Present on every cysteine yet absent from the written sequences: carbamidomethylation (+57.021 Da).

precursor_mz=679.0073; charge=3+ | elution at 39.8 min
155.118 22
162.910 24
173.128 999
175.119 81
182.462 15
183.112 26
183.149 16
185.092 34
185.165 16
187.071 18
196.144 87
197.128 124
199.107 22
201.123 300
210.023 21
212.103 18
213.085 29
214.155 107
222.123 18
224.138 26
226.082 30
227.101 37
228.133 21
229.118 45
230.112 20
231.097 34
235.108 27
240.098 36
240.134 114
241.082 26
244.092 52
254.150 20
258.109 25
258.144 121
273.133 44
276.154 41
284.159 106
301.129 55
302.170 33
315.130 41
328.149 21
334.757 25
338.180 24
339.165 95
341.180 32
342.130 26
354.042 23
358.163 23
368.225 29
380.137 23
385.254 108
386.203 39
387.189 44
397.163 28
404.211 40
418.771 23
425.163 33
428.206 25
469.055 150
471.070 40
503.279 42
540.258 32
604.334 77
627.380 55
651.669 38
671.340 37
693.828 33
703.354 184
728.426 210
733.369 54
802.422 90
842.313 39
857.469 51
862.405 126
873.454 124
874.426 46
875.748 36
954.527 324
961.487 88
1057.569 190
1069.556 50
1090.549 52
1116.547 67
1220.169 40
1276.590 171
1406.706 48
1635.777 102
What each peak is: 173.128: a2, 183.112: b2-18, 201.123: b2, 258.144: y2-18, 276.154: y2, 284.159: b3-18, 302.170: b3, 358.163: internal-EEV, 386.203: y3-18, 387.189: y3-17, 404.211: y3, 503.279: y4, 604.334: y5, 693.828: y12-18^2, 733.369: y6, 862.405: y7, 961.487: y8, 1276.590: y11
Call: TVTVTEKGEEVQ(deam)ETVQEK
Confidence: firm, 99%
Formula: C85H143N21O36; Backbone bonds with an ion: 10 of 17; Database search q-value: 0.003; Precursor neutral mass: 2034.000 Da

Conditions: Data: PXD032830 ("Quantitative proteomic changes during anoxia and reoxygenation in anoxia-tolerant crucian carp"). Conditions of this sample: organism: Carassius carassius. Proteolysis was carried out with trypsin. Acquired on Q Exactive.